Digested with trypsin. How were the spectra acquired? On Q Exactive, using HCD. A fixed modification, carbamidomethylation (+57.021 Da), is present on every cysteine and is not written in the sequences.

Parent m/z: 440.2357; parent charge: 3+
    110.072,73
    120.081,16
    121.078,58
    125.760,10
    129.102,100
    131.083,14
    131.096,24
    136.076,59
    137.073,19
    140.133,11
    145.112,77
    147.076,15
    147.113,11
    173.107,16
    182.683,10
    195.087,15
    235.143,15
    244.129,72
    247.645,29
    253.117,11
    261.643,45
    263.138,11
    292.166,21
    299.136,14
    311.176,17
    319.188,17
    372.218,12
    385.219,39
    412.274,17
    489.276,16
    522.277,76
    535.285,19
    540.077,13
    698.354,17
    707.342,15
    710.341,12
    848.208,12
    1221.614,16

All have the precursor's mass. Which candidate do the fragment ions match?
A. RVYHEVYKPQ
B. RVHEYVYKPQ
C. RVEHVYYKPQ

It is C, RVEHVYYKPQ. Count of matched b and y ions: 4 for A, 6 for B and 9 for C.

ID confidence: almost certain, 99%
Peak labels:
110.072 → immonium H
120.081 → b2-NH3^2
136.076 → immonium Y
147.076 → y1
235.143 → internal VY-CO
244.129 → y2
261.643 → b4^2
263.138 → internal VY
292.166 → internal YK
311.176 → b5^2
372.218 → y3
385.219 → b3
522.277 → b4
535.285 → y4
698.354 → y5